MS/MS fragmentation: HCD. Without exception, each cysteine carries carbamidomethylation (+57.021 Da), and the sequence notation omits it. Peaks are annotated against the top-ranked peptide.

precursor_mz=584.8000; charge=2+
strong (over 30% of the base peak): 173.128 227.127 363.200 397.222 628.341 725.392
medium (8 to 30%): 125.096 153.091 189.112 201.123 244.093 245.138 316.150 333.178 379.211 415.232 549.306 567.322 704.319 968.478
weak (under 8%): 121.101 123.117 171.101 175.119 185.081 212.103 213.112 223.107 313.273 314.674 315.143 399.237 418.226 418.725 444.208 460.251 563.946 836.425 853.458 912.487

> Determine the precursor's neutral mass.
(m/z − 1.00728) × 2 = 1167.585 Da.

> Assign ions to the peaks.
y1 at 175.119, y4 at 460.251, y6 at 628.341, y6++ at 314.674, y7 at 725.392, y7++ at 363.200, y8 at 853.458, y9 at 968.478, b2 at 201.123, b3 at 316.150, b4 at 444.208, y8-NH3 at 836.425, y8-H2O++ at 418.226, a2 at 173.128, internal DQ at 244.093

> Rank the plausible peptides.
- SLDQPPATSPR (confidence 99%)